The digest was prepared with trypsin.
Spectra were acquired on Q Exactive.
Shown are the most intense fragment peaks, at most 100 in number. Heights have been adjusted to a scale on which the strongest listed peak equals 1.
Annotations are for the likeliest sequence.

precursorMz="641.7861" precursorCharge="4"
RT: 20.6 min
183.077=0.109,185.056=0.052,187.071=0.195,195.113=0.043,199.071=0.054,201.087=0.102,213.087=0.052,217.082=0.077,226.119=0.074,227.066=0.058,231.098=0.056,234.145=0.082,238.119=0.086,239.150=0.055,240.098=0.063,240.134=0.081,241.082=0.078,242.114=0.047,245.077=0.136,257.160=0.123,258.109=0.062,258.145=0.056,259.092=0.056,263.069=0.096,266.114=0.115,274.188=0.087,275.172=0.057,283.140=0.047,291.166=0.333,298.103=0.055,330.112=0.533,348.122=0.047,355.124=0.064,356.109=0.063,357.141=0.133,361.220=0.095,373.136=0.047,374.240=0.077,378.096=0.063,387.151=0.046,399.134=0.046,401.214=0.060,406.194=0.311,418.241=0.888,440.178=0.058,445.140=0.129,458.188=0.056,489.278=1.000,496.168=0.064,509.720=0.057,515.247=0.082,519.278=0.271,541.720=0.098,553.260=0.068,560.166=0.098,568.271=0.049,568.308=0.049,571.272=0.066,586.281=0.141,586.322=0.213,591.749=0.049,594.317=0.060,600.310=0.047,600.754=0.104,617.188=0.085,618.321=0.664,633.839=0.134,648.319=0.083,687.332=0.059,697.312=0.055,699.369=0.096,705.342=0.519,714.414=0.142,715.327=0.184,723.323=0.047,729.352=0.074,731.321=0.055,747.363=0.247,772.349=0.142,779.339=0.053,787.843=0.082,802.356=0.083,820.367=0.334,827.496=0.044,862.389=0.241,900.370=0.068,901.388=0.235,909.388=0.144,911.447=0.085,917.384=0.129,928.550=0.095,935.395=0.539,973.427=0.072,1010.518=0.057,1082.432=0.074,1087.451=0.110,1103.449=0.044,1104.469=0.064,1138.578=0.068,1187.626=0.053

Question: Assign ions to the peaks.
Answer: 274.19 is y2; 361.22 is y3; 418.24 is y4; 489.28 is y5; 618.32 is y6; 747.36 is y7; 862.39 is y8; 257.16 is b2; 515.25 is b4; 586.28 is b5; 715.33 is b6; 772.35 is b7; 901.39 is b8; 1087.45 is b10; 723.32 is b13^2; 787.84 is b14^2; 909.39 is b16^2; 401.21 is y4-NH3; 600.31 is y6-H2O; 729.35 is y7-H2O; 973.43 is y9-NH3; 239.15 is b2-H2O; 240.13 is b2-NH3; 568.27 is b5-H2O; 697.31 is b6-H2O; 687.33 is a6; 240.10 is int(AEG-H2O); 258.11 is int(AEG); 355.12 is int(EQD-H2O); 373.14 is int(EQD); 387.15 is int(QEE); 458.19 is int(QEEA)

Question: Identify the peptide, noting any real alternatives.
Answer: KQEEAEGEADKTEEQDEEAGSVR - 0.99
Apparently also in the isolation window: EAM[Oxidation]DDGEIDGSK (2+), giving 201.09 is b2; 234.15 is y2; 291.17 is y3; 348.12 is b3; 406.19 is y4; 519.28 is y5; 648.32 is y6; 705.34 is y7; 820.37 is y8; 935.40 is y9; 1082.43 is y10